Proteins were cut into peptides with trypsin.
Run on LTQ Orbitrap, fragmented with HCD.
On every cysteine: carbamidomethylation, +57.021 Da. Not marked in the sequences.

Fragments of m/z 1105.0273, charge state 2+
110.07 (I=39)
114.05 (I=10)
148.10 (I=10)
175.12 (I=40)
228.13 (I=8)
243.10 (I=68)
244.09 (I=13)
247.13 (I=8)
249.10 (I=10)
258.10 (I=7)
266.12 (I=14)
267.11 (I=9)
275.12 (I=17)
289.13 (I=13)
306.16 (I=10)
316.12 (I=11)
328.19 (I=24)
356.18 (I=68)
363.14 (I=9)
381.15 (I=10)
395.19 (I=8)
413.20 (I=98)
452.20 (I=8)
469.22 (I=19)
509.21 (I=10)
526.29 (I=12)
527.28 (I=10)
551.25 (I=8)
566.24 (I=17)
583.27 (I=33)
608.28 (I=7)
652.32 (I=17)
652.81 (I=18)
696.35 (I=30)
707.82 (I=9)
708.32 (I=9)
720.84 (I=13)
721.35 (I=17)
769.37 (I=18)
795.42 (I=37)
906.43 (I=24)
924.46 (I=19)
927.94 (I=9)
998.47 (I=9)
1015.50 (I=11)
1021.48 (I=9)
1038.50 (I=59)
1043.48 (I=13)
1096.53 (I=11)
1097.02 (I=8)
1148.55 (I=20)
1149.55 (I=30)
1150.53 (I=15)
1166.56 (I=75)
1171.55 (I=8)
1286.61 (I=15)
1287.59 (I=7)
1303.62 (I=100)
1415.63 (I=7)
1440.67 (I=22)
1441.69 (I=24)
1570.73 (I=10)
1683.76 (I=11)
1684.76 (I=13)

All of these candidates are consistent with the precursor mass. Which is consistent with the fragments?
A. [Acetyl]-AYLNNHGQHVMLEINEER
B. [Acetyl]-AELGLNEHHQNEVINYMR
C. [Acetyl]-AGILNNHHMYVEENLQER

B fits best.

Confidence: firm, 99%
Assignments: immonium H at 110.07, b1 at 114.05, y1 at 175.12, internal-LN at 228.13, b2 at 243.10, internal-NE at 244.09, internal-HH-28 at 247.13, internal-EH-18 at 249.10, internal-HQ at 266.12, internal-EH at 267.11, internal-HH at 275.12, y2-17 at 289.13, y2 at 306.16, a3 at 328.19, b3 at 356.18, internal-NEH-18 at 363.14, internal-NEH at 381.15, b4-18 at 395.19, b4 at 413.20, y3-17 at 452.20, y3 at 469.22, internal-HQNE at 509.21, b5 at 526.29, y4-17 at 566.24, y4 at 583.27, y10(2+) at 652.32, y10(2+) M+1 at 652.81, y5 at 696.35, b12(2+) at 707.82, b12(2+) M+1 at 708.32, y11(2+) at 720.84, b7 at 769.37, y6 at 795.42, b8 at 906.43, y7 at 924.46, a9 at 1015.50, y8-17 at 1021.48, y8 at 1038.50, b9 at 1043.48, y9-18 at 1148.55, y9-17 at 1149.55, y9 at 1166.56, b10 at 1171.55, y10 at 1303.62, y11 at 1440.67, y13 at 1683.76, y13 M+1 at 1684.76